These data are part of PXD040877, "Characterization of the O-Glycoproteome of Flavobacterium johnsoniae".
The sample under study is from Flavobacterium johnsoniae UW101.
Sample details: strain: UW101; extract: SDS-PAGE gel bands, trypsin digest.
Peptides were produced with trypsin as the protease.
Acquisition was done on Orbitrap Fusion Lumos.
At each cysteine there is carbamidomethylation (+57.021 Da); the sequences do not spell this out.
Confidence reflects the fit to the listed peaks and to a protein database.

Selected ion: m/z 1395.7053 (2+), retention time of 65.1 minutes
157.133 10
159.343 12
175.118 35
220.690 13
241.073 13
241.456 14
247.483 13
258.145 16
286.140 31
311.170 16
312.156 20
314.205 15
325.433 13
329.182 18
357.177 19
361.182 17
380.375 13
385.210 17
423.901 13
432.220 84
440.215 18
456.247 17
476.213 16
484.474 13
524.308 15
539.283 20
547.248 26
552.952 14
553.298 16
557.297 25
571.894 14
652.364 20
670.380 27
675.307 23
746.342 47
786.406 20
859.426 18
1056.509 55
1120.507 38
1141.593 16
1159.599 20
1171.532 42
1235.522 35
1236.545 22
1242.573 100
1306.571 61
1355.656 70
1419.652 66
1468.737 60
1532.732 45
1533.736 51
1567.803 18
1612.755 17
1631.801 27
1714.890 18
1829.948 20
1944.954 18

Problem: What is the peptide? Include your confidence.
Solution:
#1 AN(+0.98)GLVTLLDNFVIIADM(+15.99)NLAQDAADR, 0.95

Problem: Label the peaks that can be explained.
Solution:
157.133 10 none
159.343 12 none
175.118 35 y_1
220.690 13 none
241.073 13 none
241.456 14 none
247.483 13 none
258.145 16 none
286.140 31 N(+0.98)GL internal
311.170 16 none
312.156 20 none
314.205 15 LVT internal
325.433 13 none
329.182 18 a_4
357.177 19 b_4
361.182 17 y_3
380.375 13 none
385.210 17 N(+0.98)GLV internal
423.901 13 none
432.220 84 y_4
440.215 18 none
456.247 17 b_5
476.213 16 DNFV internal
484.474 13 none
524.308 15 none
539.283 20 b_6-H2O
547.248 26 y_5
552.952 14 none
553.298 16 none
557.297 25 b_6
571.894 14 none
652.364 20 b_7-H2O
670.380 27 b_7
675.307 23 y_6
746.342 47 y_7
786.406 20 none
859.426 18 y_8
1056.509 55 y_10-CH4SO
1120.507 38 y_10
1141.593 16 b_11-H2O
1159.599 20 b_11
1171.532 42 y_11-CH4SO
1235.522 35 y_11
1236.545 22 none
1242.573 100 y_12-CH4SO
1306.571 61 y_12
1355.656 70 y_13-CH4SO
1419.652 66 y_13
1468.737 60 y_14-CH4SO
1532.732 45 y_14
1533.736 51 y_14+i
1567.803 18 y_15-CH4SO
1612.755 17 none
1631.801 27 y_15
1714.890 18 none
1829.948 20 none
1944.954 18 none

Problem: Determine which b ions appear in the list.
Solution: b4, b5, b6, b7 and b11.

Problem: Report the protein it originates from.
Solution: Hypothetical lipoprotein (Fjoh_1698, A5FJ83), residues 300 to 325.

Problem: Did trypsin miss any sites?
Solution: Count: 0.

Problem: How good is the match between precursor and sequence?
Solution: Calculated m/z: 1395.7026; error: +2.0 ppm.